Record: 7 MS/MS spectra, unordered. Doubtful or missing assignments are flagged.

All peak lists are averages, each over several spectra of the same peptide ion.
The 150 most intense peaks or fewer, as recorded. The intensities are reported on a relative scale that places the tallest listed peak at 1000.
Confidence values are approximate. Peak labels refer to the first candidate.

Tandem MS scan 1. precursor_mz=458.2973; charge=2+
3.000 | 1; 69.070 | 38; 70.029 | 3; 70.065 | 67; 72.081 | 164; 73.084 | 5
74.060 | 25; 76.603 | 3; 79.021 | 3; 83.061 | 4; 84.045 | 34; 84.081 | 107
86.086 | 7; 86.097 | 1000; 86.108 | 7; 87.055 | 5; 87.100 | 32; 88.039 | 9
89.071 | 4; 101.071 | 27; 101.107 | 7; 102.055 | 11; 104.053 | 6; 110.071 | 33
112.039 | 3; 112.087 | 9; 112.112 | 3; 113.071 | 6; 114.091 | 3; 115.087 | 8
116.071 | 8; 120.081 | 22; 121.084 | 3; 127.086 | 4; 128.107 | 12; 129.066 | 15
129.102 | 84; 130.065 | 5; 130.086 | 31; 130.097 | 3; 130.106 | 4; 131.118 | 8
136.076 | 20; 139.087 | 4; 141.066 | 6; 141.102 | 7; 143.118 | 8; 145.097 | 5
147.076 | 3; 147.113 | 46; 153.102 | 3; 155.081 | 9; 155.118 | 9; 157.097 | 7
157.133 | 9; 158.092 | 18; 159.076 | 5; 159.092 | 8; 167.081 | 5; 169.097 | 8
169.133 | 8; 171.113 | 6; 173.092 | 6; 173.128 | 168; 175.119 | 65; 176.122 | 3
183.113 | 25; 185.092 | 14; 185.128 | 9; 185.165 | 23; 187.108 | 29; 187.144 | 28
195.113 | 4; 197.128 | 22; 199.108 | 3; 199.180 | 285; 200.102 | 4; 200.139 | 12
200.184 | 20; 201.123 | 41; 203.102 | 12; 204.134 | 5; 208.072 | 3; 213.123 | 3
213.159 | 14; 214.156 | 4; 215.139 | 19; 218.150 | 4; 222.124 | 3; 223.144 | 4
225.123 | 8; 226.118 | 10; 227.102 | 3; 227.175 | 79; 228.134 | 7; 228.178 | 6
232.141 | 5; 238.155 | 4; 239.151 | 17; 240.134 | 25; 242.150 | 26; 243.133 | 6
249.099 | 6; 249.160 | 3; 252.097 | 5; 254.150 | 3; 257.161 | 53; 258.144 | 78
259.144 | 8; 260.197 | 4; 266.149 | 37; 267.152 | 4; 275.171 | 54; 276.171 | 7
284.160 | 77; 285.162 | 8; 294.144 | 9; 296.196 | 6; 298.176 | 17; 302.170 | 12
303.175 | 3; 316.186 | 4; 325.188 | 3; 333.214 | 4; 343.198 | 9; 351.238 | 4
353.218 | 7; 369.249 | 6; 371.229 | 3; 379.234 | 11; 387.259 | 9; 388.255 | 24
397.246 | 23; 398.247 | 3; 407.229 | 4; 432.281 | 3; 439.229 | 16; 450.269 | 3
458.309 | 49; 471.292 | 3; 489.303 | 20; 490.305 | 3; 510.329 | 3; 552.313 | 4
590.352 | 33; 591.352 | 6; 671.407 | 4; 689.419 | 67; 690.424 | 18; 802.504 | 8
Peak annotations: 147.11 -> y1 +K; 275.17 -> y2 +Q; 388.26 -> y3 +I; 489.30 -> y4 +T; 590.35 -> y5 +T; 689.42 -> y6 +V; 802.50 -> y7 +I; 227.18 -> b2 +II; 129.10 -> y1-H2O; 130.09 -> y1-NH3; 257.16 -> y2-H2O; 258.14 -> y2-NH3; 371.23 -> y3-NH3; 471.29 -> y4-H2O; 671.41 -> y6-H2O; 510.33 -> b5-H2O; 199.18 -> a2; 173.13 -> int. VT-CO; 183.11 -> int. VT-H2O; 185.09 -> int. TT-H2O; 185.17 -> int. IV-CO; 187.14 -> int. TI-CO; 197.13 -> int. TI-H2O; 201.12 -> int. VT; 203.10 -> int. TT; 213.16 -> int. IV; 214.16 -> int. IQ-CO; 215.14 -> int. TI; 242.15 -> int. IQ; 284.16 -> int. VTT-H2O; 298.18 -> int. TTI-H2O; 302.17 -> int. VTT; 316.19 -> int. TTI; 325.19 -> int. TIQ-H2O; 343.20 -> int. TIQ; 72.08 -> Imm-V; 74.06 -> Imm-T; 84.05 -> Imm-Q-NH3; 84.08 -> Imm-K-NH3; 86.10 -> Imm-L/I; 101.07 -> Imm-Q; 101.11 -> Imm-K; 73.08 -> Imm-V+i; 87.10 -> Imm-L/I+i; 200.18 -> a2+i; 228.18 -> b2+i; 259.14 -> y2-NH3+i; 276.17 -> y2+i; 285.16 -> int. VTT-H2O+i; 303.18 -> int. VTT+i; 490.31 -> y4+i; 591.35 -> y5+i; 690.42 -> y6+i
First choice: IIVTTIQK (99%)

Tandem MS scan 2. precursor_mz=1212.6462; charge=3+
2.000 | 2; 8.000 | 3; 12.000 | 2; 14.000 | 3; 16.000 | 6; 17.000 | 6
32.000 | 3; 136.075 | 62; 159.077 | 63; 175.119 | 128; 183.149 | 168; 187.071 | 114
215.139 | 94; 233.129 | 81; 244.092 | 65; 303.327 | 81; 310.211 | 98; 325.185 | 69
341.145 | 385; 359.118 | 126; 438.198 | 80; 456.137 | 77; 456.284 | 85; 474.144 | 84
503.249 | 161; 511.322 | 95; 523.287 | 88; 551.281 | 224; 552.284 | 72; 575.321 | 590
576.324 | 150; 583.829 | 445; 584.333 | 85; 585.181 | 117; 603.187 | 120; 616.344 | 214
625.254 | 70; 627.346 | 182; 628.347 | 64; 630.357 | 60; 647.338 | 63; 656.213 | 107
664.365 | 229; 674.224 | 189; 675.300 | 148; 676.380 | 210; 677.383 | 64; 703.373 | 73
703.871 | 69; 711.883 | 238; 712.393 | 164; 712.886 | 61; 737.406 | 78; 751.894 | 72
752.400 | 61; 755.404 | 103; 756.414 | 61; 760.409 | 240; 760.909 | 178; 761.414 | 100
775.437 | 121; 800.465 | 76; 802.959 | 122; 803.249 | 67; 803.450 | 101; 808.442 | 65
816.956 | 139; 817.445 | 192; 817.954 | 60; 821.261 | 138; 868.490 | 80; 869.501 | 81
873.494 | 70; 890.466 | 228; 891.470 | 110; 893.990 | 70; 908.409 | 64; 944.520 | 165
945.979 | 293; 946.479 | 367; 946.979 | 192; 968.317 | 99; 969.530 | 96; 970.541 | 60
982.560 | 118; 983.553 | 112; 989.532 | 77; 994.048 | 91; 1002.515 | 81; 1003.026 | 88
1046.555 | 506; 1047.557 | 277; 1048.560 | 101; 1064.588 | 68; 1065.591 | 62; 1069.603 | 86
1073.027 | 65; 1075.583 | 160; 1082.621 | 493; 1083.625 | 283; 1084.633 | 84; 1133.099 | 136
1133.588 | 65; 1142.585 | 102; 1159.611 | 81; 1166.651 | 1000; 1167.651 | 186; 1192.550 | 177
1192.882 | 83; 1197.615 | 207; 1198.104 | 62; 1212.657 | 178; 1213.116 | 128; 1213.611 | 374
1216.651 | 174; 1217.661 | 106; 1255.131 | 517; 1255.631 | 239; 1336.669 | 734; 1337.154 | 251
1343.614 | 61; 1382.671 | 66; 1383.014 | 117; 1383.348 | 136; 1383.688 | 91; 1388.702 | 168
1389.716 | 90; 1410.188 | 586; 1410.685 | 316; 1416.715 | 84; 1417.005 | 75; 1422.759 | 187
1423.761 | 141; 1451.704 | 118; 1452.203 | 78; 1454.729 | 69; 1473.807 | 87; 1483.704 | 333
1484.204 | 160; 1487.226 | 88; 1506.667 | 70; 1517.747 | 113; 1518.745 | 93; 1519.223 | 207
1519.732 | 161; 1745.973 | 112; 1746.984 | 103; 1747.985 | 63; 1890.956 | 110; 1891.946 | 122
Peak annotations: 575.32 -> y5; 775.44 -> y7 +VT; 890.47 -> y8 +D; 989.53 -> y9 +V; 1046.56 -> y10 +G; 1216.65 -> y12 +GI; 1388.70 -> y14 +GD; 1517.75 -> y15 +E; 1890.96 -> y18 +PYI; 945.98 -> y18^2; 1002.52 -> y19^2 +I; 215.14 -> b2 +IT; 456.28 -> b4 +LQ; 869.50 -> b8; 1082.62 -> b10 +NV; 1422.76 -> b13 +PEN; 711.88 -> b13^2; 760.41 -> b14^2 +P; 816.96 -> b15^2 +I; 1745.97 -> b16 +I; 873.49 -> b16^2; 511.32 -> y5-CH4SO; 982.56 -> y10-CH4SO; 310.21 -> b3-H2O; 703.37 -> b13-NH3^2; 751.89 -> b14-NH3^2; 808.44 -> b15-NH3^2; 1212.66 -> precursor^3; 325.19 -> int. NPI; 341.15 -> int. PEN; 359.12 -> int. EGDG; 438.20 -> int. PENP; 503.25 -> int. PYIE; 551.28 -> int. PENPI; 664.37 -> int. PENPII; 675.30 -> int. PYIEGD; 136.08 -> Imm-Y; 552.28 -> int. PENPI+i; 576.32 -> y5+i; 703.87 -> b13-NH3^2+i; 712.39 -> b13^2+i; 712.89 -> b13^2+2i; 752.40 -> b14-NH3^2+i; 760.91 -> b14^2+i; 761.41 -> b14^2+2i; 817.45 -> b15^2+i; 817.95 -> b15^2+2i; 891.47 -> y8+i; 946.48 -> y18^2+i; 946.98 -> y18^2+2i; 983.55 -> y10-CH4SO+i; 1003.03 -> y19^2+i; 1047.56 -> y10+i; 1048.56 -> y10+2i; 1083.63 -> b10+i; 1084.63 -> b10+2i; 1217.66 -> y12+i; 1389.72 -> y14+i; 1423.76 -> b13+i; 1518.75 -> y15+i; 1519.73 -> y15+2i; 1746.98 -> b16+i; 1747.99 -> b16+2i; 1891.95 -> y18+i
First choice: ITLQN[Deamidated]GKLNVPENPIIPYIEGDGIGVDVTPAM[Oxidation]LK (55%); alternatively ITLQNGKLN[Deamidated]VPENPIIPYIEGDGIGVDVTPAM[Oxidation]LK (40%)
The fragments leave the site open.

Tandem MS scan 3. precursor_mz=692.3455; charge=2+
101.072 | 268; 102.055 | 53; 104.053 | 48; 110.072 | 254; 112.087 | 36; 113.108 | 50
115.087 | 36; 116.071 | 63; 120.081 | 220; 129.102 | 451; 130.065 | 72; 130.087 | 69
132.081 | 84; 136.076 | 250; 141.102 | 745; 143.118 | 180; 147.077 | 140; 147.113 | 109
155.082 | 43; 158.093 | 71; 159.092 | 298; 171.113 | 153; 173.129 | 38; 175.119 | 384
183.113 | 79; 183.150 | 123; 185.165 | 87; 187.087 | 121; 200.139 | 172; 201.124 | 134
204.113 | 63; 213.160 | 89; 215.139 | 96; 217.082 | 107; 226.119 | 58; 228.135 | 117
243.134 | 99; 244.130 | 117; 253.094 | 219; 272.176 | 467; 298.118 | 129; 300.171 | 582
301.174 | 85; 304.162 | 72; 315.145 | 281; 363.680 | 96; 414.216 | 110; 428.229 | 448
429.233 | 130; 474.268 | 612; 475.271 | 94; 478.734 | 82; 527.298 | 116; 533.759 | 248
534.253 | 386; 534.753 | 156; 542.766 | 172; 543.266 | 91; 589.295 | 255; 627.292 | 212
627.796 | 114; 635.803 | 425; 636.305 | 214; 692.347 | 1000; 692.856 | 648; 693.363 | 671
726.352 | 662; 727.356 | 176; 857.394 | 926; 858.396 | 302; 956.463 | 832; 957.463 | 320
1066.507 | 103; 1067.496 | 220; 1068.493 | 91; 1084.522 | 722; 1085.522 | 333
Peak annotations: 175.12 -> y1 +R; 304.16 -> y2 +E; 474.27 -> y4 +GI; 589.30 -> y5 +D; 726.35 -> y6 +H; 363.68 -> y6^2; 857.39 -> y7 +M; 956.46 -> y8 +V; 478.73 -> y8^2; 1084.52 -> y9 +Q; 542.77 -> y9^2; 635.80 -> y10^2 +W; 300.17 -> b2 +IW; 428.23 -> b3 +Q; 527.30 -> b4 +V; 158.09 -> y1-NH3; 1066.51 -> y9-H2O; 1067.50 -> y9-NH3; 533.76 -> y9-H2O^2; 534.25 -> y9-NH3^2; 627.29 -> y10-NH3^2; 272.18 -> a2; 692.35 -> precursor^2; 143.12 -> int. GI-CO; 171.11 -> int. GI; 200.14 -> int. QV-CO; 215.14 -> int. IE-CO; 228.14 -> int. QV; 243.13 -> int. IE; 253.09 -> int. HD; 315.15 -> int. WQ; 414.22 -> int. WQV; 101.07 -> Imm-Q; 102.06 -> Imm-E; 104.05 -> Imm-M; 110.07 -> Imm-H; 112.09 -> Imm-R-NH3; 159.09 -> Imm-W; 301.17 -> b2+i; 429.23 -> b3+i; 475.27 -> y4+i; 534.75 -> y9-NH3^2+i; 543.27 -> y9^2+i; 627.80 -> y10-NH3^2+i; 636.31 -> y10^2+i; 692.86 -> precursor^2+i; 693.36 -> precursor^2+2i; 727.36 -> y6+i; 858.40 -> y7+i; 957.46 -> y8+i; 1068.49 -> y9-NH3+i; 1085.52 -> y9+i
First choice: IWQVMHDGIER (99%)

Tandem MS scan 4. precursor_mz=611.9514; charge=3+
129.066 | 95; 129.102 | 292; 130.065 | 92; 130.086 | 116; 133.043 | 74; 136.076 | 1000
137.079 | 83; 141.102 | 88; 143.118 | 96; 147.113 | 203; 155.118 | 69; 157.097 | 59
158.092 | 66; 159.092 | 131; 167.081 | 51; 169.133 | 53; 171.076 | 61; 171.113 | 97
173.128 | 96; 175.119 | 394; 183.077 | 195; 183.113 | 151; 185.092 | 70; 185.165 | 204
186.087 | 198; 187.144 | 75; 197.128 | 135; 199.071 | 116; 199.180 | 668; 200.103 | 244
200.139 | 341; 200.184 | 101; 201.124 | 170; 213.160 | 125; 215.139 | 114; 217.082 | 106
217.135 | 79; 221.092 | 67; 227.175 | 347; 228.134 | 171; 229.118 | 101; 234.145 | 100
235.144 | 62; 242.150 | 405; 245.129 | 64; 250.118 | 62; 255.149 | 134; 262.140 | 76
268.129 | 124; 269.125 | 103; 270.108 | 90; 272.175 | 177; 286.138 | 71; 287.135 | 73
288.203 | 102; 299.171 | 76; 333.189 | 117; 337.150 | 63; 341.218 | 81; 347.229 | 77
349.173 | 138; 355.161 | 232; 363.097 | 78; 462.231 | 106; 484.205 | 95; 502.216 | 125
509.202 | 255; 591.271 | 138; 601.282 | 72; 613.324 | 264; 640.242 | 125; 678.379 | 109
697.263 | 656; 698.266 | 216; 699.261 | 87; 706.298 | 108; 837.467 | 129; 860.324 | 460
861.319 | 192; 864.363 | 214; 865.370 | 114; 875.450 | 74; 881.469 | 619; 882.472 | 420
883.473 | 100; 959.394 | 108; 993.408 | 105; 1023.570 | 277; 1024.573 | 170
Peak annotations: 147.11 -> y1 +K; 262.14 -> y2 +D; 349.17 -> y3 +S; 509.20 -> y4 +C[Carbamidomethyl]; 640.24 -> y5 +M; 697.26 -> y6 +G; 860.32 -> y7 +Y; 959.39 -> y8 +V; 227.18 -> b2 +II; 875.45 -> b8; 129.10 -> y1-H2O; 130.09 -> y1-NH3; 199.18 -> a2; 268.13 -> int. PST-H2O; 286.14 -> int. PST; 363.10 -> int. C[Carbamidomethyl]SD; 502.22 -> int. PSTSE; 601.28 -> int. PSTSEV; 133.04 -> Imm-C(cam); 136.08 -> Imm-Y; 137.08 -> Imm-Y+i; 200.18 -> a2+i; 698.27 -> y6+i; 699.26 -> y6+2i; 861.32 -> y7+i
First choice: IIFPSTSEVYGMC[Carbamidomethyl]SDK (99%)

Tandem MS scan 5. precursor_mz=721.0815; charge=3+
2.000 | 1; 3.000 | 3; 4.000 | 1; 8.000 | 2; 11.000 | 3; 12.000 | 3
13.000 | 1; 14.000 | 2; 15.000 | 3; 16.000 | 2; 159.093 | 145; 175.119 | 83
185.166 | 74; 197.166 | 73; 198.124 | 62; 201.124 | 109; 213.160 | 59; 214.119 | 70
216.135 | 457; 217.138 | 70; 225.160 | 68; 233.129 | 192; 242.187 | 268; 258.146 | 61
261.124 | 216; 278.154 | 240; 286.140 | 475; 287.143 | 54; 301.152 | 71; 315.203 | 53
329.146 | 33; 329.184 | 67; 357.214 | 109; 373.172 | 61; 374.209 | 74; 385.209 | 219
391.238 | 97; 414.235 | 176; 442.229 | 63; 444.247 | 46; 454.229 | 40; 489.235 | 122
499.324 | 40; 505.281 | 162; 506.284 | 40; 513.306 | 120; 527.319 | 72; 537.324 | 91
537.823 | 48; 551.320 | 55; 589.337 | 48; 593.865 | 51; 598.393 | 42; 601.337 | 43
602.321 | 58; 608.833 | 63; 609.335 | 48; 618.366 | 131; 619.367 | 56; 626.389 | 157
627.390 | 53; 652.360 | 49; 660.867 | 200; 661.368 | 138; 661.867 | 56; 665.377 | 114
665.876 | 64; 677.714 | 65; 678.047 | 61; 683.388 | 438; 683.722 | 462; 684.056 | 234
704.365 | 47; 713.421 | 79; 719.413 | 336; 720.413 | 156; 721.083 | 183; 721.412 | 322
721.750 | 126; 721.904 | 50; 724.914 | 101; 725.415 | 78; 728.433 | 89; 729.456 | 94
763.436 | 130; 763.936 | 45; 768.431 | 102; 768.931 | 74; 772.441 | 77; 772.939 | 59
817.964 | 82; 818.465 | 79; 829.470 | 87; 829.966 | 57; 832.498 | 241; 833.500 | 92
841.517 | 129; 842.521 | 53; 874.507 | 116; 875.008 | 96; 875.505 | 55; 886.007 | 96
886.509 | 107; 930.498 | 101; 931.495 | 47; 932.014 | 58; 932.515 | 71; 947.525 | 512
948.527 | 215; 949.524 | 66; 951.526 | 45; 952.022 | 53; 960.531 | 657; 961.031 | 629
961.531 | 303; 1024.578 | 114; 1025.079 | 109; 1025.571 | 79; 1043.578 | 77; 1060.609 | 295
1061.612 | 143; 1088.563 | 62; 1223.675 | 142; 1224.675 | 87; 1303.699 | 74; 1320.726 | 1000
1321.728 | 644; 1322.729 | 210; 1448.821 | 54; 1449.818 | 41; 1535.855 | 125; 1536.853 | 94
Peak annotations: 278.15 -> y2 +MK; 391.24 -> y3 +L; 505.28 -> y4 +N; 618.37 -> y5 +L; 719.41 -> y6 +T; 832.50 -> y7 +I; 947.53 -> y8 +D; 1060.61 -> y9 +I; 1223.68 -> y10 +Y; 1320.73 -> y11 +P; 660.87 -> y11^2; 1448.82 -> y12 +K; 724.91 -> y12^2; 1535.86 -> y13 +S; 768.43 -> y13^2; 817.96 -> y14^2 +V; 874.51 -> y15^2 +L; 932.01 -> y16^2 +D; 960.53 -> y17^2 +G; 1024.58 -> y18^2 +K; 683.39 -> y18^3; 242.19 -> b2 +IK; 414.24 -> b4 +GD; 527.32 -> b5 +L; 626.39 -> b6 +V; 713.42 -> b7 +S; 357.21 -> b7^2; 841.52 -> b8 +K; 551.32 -> b10^2 +PY; 665.38 -> b12^2 +ID; 772.44 -> b14^2 +IT; 886.01 -> b16^2 +LN; 261.12 -> y2-NH3; 374.21 -> y3-NH3; 601.34 -> y5-NH3; 930.50 -> y8-NH3; 1043.58 -> y9-NH3; 1303.70 -> y11-NH3; 951.53 -> y17-H2O^2; 225.16 -> b2-NH3; 763.44 -> b14-H2O^2; 499.32 -> a5; 598.39 -> a6; 721.08 -> precursor^3; 185.17 -> int. LV-CO; 198.12 -> int. SK-H2O; 213.16 -> int. LV; 216.14 -> int. SK; 286.14 -> int. GDL; 301.15 -> int. KGD; 315.20 -> int. VSK; 329.18 -> int. TLN; 385.21 -> int. GDLV; 489.24 -> int. PYID; 602.32 -> int. PYIDI; 217.14 -> int. SK+i; 287.14 -> int. GDL+i; 506.28 -> y4+i; 619.37 -> y5+i; 627.39 -> b6+i; 661.37 -> y11^2+i; 661.87 -> y11^2+2i; 665.88 -> b12^2+i; 683.72 -> y18^3+i; 684.06 -> y18^3+2i; 720.41 -> y6+i; 721.41 -> precursor^3+i; 721.75 -> precursor^3+2i; 725.42 -> y12^2+i; 763.94 -> b14-H2O^2+i; 768.93 -> y13^2+i; 772.94 -> b14^2+i; 818.47 -> y14^2+i; 833.50 -> y7+i; 842.52 -> b8+i; 875.01 -> y15^2+i; 875.51 -> y15^2+2i; 886.51 -> b16^2+i; 931.50 -> y8-NH3+i; 932.52 -> y16^2+i; 948.53 -> y8+i; 949.52 -> y8+2i; 952.02 -> y17-H2O^2+i; 961.03 -> y17^2+i; 961.53 -> y17^2+2i; 1025.08 -> y18^2+i; 1025.57 -> y18^2+2i; 1061.61 -> y9+i; 1224.68 -> y10+i; 1321.73 -> y11+i; 1322.73 -> y11+2i; 1449.82 -> y12+i; 1536.85 -> y13+i
First choice: IKGDLVSKPYIDITLNLMK (99%)

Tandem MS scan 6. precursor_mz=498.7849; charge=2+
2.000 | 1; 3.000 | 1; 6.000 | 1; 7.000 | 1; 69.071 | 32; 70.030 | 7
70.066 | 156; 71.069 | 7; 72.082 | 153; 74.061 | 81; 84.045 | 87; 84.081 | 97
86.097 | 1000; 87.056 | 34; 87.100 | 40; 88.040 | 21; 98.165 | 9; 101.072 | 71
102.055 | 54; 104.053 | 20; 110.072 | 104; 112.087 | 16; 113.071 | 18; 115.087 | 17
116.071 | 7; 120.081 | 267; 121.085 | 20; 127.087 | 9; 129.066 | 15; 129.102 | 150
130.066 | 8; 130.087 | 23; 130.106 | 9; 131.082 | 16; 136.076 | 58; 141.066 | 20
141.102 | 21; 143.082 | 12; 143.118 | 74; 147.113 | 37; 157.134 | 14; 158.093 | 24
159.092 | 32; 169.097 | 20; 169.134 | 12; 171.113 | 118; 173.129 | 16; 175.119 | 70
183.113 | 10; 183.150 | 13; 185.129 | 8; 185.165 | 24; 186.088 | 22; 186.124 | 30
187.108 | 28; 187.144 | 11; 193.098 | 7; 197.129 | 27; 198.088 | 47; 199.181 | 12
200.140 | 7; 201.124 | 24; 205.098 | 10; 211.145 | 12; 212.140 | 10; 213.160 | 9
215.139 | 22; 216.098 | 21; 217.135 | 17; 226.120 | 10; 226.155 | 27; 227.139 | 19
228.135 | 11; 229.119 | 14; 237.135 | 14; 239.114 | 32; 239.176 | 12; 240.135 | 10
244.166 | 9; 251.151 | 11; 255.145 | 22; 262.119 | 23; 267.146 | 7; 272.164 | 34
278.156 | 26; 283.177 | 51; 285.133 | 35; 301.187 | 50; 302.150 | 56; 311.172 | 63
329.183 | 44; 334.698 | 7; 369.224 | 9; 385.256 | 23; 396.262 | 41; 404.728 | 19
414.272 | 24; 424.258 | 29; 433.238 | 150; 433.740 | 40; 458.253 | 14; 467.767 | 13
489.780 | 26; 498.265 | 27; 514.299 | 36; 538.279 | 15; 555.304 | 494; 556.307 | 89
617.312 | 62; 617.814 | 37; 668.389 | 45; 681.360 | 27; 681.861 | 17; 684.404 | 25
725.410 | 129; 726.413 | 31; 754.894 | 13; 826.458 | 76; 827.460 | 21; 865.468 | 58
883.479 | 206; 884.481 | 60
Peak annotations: 205.10 -> y1 +W; 302.15 -> y2 +P; 458.25 -> y3 +R; 555.30 -> y4 +P; 278.16 -> y4^2; 668.39 -> y5 +L; 334.70 -> y5^2; 725.41 -> y6 +G; 826.46 -> y7 +T; 883.48 -> y8 +G; 171.11 -> b2 +IG; 272.16 -> b3 +T; 329.18 -> b4 +G; 538.28 -> y4-NH3; 404.73 -> y7-H2O^2; 865.47 -> y8-H2O; 433.24 -> y8-H2O^2; 311.17 -> b4-H2O; 424.26 -> b5-H2O; 143.12 -> a2; 244.17 -> a3; 301.19 -> a4; 489.78 -> precursor-H2O^2; 183.15 -> int. LP-CO; 198.09 -> int. GTG-H2O; 211.15 -> int. LP; 216.10 -> int. GTG; 70.07 -> Imm-P; 74.06 -> Imm-T; 86.10 -> Imm-L/I; 112.09 -> Imm-R-NH3; 159.09 -> Imm-W; 71.07 -> Imm-P+i; 87.10 -> Imm-L/I+i; 433.74 -> y8-H2O^2+i; 556.31 -> y4+i; 726.41 -> y6+i; 827.46 -> y7+i; 884.48 -> y8+i
First choice: IGTGLPRPW (99%)

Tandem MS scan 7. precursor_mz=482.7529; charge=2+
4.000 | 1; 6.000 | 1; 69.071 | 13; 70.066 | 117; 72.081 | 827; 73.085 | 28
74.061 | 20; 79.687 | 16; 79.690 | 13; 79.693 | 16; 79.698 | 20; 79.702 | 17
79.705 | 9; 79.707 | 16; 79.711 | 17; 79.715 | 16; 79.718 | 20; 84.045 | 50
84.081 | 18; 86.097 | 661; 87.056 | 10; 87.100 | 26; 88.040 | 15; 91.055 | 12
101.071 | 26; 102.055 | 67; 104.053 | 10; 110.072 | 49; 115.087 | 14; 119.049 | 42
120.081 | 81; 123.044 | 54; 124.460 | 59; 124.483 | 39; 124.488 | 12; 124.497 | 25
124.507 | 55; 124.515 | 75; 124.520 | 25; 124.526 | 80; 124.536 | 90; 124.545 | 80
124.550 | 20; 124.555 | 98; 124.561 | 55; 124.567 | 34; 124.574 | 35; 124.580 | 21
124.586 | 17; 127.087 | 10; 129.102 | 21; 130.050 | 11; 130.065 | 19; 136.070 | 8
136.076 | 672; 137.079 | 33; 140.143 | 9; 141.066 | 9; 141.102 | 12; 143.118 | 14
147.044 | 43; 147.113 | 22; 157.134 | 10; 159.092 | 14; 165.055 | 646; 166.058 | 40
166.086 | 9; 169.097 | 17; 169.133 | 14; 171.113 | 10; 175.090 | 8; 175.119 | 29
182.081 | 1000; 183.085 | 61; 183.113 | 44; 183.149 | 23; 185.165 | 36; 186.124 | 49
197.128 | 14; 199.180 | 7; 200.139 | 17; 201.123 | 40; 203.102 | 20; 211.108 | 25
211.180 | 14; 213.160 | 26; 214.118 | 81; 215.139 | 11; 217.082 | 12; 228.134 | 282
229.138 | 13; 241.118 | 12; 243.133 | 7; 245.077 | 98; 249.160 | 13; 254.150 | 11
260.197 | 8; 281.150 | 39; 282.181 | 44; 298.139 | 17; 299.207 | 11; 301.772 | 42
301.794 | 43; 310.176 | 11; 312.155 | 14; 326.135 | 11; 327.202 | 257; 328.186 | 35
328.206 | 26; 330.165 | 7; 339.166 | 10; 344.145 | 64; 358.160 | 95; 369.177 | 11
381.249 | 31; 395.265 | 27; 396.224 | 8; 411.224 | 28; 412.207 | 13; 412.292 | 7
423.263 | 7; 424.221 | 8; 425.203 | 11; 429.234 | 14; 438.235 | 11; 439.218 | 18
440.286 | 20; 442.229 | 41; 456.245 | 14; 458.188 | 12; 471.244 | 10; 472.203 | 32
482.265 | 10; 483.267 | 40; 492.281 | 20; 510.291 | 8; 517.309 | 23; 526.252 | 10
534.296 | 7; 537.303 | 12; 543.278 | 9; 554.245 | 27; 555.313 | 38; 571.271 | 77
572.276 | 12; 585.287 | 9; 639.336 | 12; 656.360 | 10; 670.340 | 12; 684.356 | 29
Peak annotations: 182.08 -> y1 +Y; 281.15 -> y2 +V; 228.13 -> b2 +IN; 327.20 -> b3 +V; 440.29 -> b4 +L; 555.31 -> b5 +D; 684.36 -> b6 +E; 211.11 -> b2-NH3; 310.18 -> b3-NH3; 423.26 -> b4-NH3; 537.30 -> b5-H2O; 200.14 -> a2; 299.21 -> a3; 412.29 -> a4; 656.36 -> a6; 185.17 -> int. VL-CO; 186.12 -> int. NV-CO; 213.16 -> int. VL; 214.12 -> int. NV; 217.08 -> int. DE-CO; 245.08 -> int. DE; 326.14 -> int. DEV-H2O; 328.19 -> int. VLD; 344.15 -> int. DEV; 358.16 -> int. LDE; 442.23 -> int. NVLD; 72.08 -> Imm-V; 84.05 -> Imm-E-H2O; 86.10 -> Imm-L/I; 87.06 -> Imm-N; 88.04 -> Imm-D; 102.06 -> Imm-E; 136.08 -> Imm-Y; 73.09 -> Imm-V+i; 87.10 -> Imm-L/I+i; 137.08 -> Imm-Y+i; 183.09 -> y1+i; 229.14 -> b2+i; 328.21 -> b3+i
First choice: INVLDEVY (99%)

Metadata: Origin (species): Escherichia coli. Frag. method: HCD.